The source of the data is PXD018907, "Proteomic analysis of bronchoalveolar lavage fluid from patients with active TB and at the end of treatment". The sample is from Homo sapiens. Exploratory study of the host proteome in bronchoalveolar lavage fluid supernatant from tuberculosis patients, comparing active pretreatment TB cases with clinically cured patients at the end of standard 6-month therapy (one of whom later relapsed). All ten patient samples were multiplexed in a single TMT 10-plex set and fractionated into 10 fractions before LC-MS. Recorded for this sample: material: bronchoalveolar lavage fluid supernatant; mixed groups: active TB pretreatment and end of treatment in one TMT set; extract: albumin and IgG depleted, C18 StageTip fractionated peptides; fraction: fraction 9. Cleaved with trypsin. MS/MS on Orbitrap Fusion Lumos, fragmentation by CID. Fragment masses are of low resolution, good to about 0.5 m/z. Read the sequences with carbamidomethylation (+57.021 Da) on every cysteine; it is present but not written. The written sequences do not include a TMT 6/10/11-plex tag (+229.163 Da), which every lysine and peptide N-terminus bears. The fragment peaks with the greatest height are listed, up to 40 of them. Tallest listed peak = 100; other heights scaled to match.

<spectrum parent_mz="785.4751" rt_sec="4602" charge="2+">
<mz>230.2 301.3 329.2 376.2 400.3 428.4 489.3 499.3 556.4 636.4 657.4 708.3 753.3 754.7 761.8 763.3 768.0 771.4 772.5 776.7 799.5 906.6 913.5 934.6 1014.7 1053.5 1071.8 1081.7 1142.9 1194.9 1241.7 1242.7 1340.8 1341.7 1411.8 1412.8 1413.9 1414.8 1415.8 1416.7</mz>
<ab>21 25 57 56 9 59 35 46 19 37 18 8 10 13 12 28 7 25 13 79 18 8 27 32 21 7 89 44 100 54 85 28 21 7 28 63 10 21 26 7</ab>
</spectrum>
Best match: VVAGTNYFIK - 99%
Elemental formula: C69[13C]8H122N14[15N]2O18
Monoisotopic mass: 1568.9332 Da
Error: +1.6 ppm
Explained intensity: 66%
Bonds covered: 9 of 9
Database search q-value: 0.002
Source protein: Cystatin-B (CSTB, P04080)
Location: 47-56
Residues whose order the peaks leave open: none
Ion assignments:
| m/z | ion |
|---|---|
| 1071.8 | y7 |
| 1241.7 | y9 |
| 776.7 | prec-H2O^2 |
| 428.4 | b2 |
| 329.2 | b1 |
| 376.2 | y1 |
| 499.3 | b3 |
| 1081.7 | b8 |
| 636.4 | y3 |
| 489.3 | y2 |
| 934.6 | b7 |
| 1242.7 | y9 M+1 |
| 913.5 | y5 |
| 771.4 | b6 |
| 301.3 | a1 |
| 1014.7 | y6 |
| 556.4 | b4 |
| 657.4 | b5 |
| 799.5 | y4 |
| 772.5 | b6 M+1 |
| 753.3 | b6-H2O |
| 400.3 | a2 |
| 906.6 | a7 |